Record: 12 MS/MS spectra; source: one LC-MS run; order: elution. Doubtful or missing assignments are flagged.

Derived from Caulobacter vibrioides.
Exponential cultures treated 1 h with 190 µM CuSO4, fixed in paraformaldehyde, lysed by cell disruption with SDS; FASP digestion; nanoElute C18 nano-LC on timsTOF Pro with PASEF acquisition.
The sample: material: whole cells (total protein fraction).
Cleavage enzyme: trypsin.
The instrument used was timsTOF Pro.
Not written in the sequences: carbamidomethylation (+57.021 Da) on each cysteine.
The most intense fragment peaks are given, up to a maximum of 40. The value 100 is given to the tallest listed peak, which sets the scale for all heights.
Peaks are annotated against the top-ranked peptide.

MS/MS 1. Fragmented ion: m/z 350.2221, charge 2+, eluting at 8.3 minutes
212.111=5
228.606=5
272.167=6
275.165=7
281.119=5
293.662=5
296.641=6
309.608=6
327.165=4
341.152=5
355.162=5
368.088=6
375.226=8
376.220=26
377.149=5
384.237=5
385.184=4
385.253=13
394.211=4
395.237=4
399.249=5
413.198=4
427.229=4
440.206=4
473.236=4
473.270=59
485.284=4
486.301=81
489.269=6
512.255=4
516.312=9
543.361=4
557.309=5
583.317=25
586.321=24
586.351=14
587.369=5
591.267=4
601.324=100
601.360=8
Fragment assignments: y4 376.220, y5 473.270, y6 586.351
Likeliest peptide: LLPTAGK
Conf.: moderate, 65%

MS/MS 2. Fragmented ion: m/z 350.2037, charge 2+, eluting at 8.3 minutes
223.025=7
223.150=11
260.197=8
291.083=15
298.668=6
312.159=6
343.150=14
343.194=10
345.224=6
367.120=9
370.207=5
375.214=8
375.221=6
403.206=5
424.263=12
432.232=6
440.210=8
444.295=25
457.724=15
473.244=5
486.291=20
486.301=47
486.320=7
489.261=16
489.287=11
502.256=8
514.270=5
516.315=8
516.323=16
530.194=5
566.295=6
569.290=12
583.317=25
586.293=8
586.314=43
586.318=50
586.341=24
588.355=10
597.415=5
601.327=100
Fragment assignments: none made
Likeliest peptide: not identified

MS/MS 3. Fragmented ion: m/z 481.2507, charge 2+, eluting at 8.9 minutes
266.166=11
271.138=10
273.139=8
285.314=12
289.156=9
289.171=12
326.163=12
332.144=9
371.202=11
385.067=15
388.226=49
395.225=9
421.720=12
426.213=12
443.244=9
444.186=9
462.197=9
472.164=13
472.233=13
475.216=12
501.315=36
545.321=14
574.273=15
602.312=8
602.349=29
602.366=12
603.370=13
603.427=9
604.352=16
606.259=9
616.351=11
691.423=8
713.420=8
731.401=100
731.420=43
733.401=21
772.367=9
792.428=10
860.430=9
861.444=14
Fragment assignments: y4 388.226, y5 501.315, y6 602.366, y7 731.401, b5 574.273, y4-NH3 371.202, y8-H2O²⁺ 421.720, a3 332.144
Likeliest peptide: TEETIVGGR
Conf.: moderate, 70%

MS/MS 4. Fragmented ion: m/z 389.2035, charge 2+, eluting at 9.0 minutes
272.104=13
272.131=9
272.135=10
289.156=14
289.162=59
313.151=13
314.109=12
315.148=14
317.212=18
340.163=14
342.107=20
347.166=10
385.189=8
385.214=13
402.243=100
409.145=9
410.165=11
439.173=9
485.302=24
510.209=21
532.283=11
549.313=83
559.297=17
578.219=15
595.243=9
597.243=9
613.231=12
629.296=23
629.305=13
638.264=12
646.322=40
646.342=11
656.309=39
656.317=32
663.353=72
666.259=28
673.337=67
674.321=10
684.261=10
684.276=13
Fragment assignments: none made
Likeliest peptide: no peptide assigned

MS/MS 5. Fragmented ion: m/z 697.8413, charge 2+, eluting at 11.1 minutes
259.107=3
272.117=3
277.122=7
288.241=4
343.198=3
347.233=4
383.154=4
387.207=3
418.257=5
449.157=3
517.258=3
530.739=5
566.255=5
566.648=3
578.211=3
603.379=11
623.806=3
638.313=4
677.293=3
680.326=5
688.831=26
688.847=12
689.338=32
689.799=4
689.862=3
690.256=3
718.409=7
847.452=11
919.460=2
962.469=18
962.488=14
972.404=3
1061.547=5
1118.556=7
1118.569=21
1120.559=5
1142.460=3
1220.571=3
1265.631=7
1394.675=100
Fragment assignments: none made
Likeliest peptide: no reliable match

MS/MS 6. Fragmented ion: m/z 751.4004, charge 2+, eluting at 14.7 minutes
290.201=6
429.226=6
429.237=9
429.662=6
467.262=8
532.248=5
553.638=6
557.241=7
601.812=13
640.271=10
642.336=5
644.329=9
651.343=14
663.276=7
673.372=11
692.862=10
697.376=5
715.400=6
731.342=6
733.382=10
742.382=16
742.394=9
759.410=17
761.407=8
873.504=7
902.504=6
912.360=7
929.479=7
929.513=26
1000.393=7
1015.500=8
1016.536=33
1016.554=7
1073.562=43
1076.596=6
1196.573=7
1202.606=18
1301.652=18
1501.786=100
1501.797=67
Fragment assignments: none made
Likeliest peptide: not identified

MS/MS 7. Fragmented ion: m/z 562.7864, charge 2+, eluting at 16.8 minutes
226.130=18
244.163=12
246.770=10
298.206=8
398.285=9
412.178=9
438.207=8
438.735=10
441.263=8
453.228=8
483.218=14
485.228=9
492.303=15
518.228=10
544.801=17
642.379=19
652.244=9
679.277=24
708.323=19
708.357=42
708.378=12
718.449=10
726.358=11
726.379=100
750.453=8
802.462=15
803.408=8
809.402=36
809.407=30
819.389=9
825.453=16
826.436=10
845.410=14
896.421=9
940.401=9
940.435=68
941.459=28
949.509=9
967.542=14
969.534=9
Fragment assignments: y2 244.163, y6 708.357, y7 809.402, y8 940.435
Likeliest peptide: AIMTTDTFPK
Conf.: moderate, 80%

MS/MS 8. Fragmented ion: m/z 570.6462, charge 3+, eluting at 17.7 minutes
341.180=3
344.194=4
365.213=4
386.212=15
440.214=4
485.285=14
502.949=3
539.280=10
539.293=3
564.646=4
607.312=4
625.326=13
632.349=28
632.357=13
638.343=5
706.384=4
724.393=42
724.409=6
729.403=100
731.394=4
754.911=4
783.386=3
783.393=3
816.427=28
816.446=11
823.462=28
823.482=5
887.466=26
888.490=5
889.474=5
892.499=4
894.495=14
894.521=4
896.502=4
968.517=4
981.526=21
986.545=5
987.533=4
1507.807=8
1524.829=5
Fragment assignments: y3 386.212, y4 485.285, y5 632.349, y6 729.403, y7 816.427, y8 887.466, y9 986.545, y15 1524.829, b7 625.326, b8 724.393, b9 823.462, b10 894.495, b11 981.526, y9-H2O 968.517, y15-NH3 1507.807, b7-H2O 607.312, b8-H2O 706.384, p-H2O³⁺ 564.646, int PFV 344.194, int PAAAE 440.214, int PAAAEV 539.280
Likeliest peptide: GKPAAAEVVASPFVPNR
Conf.: very high, 99%

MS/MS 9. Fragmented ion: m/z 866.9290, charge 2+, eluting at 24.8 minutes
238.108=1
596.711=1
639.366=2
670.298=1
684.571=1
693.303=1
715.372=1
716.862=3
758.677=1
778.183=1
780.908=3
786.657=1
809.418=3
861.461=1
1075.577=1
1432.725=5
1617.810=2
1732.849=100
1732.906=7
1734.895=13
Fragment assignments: y8 861.461, y10 1075.577, y13 1432.725, y13²⁺ 716.862, y14²⁺ 780.908, y15 1617.810, y15²⁺ 809.418, y7-H2O 715.372, p 1732.849
Likeliest peptide: DGKPMETIQDMAGLVK
Conf.: high, 90%

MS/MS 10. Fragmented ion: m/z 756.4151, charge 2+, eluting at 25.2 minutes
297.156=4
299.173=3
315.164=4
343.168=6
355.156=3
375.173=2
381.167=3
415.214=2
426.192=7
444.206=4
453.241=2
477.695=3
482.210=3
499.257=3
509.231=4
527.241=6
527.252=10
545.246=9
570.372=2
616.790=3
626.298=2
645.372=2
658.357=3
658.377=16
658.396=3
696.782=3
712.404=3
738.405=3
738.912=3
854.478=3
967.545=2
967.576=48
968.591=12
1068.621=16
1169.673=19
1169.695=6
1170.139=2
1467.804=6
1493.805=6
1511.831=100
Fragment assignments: none made
Likeliest peptide: no peptide assigned

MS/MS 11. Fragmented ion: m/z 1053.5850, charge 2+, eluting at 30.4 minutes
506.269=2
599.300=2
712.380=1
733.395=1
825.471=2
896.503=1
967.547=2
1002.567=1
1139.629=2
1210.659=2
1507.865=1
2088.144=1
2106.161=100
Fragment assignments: y4 506.269, y7 733.395, y10 1002.567, y11 1139.629, y12 1210.659, y15 1507.865, b6 599.300, b7 712.380, b8 825.471, b9 896.503, b10 967.547, p 2106.161
Likeliest peptide: AAEVVEILAAHGVIAGVPFSR
Conf.: high, 90%

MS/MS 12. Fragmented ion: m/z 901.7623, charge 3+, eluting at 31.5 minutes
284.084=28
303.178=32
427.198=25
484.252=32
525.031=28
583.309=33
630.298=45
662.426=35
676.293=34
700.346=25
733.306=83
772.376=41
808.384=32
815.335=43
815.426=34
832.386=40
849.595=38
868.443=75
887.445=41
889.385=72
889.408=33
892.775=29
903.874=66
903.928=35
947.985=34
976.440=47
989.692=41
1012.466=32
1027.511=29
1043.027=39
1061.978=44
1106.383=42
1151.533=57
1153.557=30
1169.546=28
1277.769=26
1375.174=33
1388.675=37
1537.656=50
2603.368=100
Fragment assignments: y2 303.178, y6 733.306, y7 832.386, y8 889.408, y9 976.440, b5 484.252, b6 583.309, b9 868.443, b12-NH3 1151.533
Likeliest peptide: GVQQAVDAVNGEIFDALSGVDAEDQR
Conf.: high, 90%